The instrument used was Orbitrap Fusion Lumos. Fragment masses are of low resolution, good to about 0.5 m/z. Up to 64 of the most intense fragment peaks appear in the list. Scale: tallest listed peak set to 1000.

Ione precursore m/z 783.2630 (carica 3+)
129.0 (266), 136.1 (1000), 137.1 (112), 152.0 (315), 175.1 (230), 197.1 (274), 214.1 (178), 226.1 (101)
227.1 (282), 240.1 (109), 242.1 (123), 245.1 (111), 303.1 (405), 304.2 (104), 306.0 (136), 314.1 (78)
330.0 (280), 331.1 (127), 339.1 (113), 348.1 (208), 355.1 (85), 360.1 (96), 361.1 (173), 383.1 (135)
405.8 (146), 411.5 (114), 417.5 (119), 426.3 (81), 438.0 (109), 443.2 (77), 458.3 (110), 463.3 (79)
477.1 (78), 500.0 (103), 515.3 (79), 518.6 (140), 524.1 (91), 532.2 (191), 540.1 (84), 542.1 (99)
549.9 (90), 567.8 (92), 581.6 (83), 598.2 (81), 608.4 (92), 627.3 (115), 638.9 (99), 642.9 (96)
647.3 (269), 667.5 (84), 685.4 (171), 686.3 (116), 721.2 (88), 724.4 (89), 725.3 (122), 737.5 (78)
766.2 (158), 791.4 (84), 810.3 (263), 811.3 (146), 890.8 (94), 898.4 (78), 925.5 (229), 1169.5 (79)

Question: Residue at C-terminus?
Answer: Arginine, R.

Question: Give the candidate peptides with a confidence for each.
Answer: QIDS(ph)S(ph)EDEDDEDYDNDKR
Reliability: very high
Other candidates: -

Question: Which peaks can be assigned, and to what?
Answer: 175.1 [y1+] | 303.1 [y2+] | 152.0 [y2++] | 532.2 [y4+] | 647.3 [y5+] | 810.3 [y6+] | 405.8 [y6++] | 463.3 [y7++] | 1169.5 [y9+] | 642.9 [y10++] | 242.1 [b2+] | 524.1 [b4+] | 515.3 [y4-NH3+] | 339.1 [b3-H2O+] | 721.2 [b12-H3PO4++] | 214.1 [a2+] | 136.1 [imm. Y] | 811.3 [y6+ isotope]

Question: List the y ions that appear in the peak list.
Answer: y1, y2, y4, y5, y6, y7, y9 and y10.

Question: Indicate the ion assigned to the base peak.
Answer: Ion: imm. Y. m/z: 136.1. Corresponds to the immonium ion of tyrosine.

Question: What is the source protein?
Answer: Chromodomain-helicase-DNA-binding protein 1 (Chd1, P40201), residues 211 to 228.

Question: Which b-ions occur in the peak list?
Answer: b2 and b4.